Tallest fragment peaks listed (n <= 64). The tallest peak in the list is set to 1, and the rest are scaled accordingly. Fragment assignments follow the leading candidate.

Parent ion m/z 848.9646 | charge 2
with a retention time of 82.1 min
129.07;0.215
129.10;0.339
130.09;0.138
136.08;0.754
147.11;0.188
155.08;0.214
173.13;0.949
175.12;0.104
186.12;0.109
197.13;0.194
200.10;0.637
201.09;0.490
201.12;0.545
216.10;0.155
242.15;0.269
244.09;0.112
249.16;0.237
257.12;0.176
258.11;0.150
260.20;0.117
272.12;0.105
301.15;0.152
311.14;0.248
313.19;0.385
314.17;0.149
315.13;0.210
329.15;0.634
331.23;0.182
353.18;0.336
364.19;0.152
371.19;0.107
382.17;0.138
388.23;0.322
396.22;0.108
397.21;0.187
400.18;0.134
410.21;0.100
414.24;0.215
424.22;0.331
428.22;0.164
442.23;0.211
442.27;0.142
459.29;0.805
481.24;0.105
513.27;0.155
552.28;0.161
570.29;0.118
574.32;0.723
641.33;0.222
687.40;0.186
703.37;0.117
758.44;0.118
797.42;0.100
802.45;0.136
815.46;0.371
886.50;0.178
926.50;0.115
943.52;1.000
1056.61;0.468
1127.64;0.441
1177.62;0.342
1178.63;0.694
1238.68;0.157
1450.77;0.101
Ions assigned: y1 +K = 147.11; y2 +I = 260.20; y3 +A = 331.23; y4 +Q = 459.29; y5 +N[+0.9840] = 574.32; y6 +L = 687.40; y7 +A = 758.44; y8 +G = 815.46; y9 +A = 886.50; y10 +G = 943.52; y11 +I = 1056.61; y12 +A = 1127.64; b2 +GA = 129.07; b3 +A = 200.10; b4 +E = 329.15; b5 +I = 442.23; b6 +Q = 570.29; b7 +A = 641.33; y1-H2O = 129.10; y1-NH3 = 130.09; y10-NH3 = 926.50; y13-NH3 = 1238.68; b4-H2O = 311.14; b5-H2O = 424.22; b6-H2O = 552.28; a4 = 301.15; a5 = 414.24; internal AE = 201.09; internal N[+0.9840]Q-CO = 216.10; internal IQ = 242.15; internal N[+0.9840]Q = 244.09; internal GAGA = 257.12; internal AAE = 272.12; internal IQA = 313.19; internal AEI = 314.17; internal N[+0.9840]QA = 315.13; internal EIQ-H2O = 353.18; internal EIQ = 371.19; internal ALN[+0.9840]Q = 428.22
Best candidate: GAAEIQAIGAGALN[+0.9840]QAIK
How sure: 98%
Competing matches: none found
Modified residues: deamidation on N14; Chemical formula: C73H125N21O25; Mass error: -0.5 ppm; Bonds covered: 16 of 17; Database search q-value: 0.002; Order not shown by the fragments: G1-A2

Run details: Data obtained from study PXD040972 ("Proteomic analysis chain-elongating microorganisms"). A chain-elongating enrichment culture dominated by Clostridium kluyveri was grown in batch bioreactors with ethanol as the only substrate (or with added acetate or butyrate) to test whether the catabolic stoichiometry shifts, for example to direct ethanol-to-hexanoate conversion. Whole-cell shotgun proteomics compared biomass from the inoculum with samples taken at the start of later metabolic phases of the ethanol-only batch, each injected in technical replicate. The sample: organism: Clostridium kluyveri-dominated enrichment culture; material: cell pellet; medium: mineral medium. The digestion used trypsin. How were the spectra acquired? On Q Exactive, using HCD.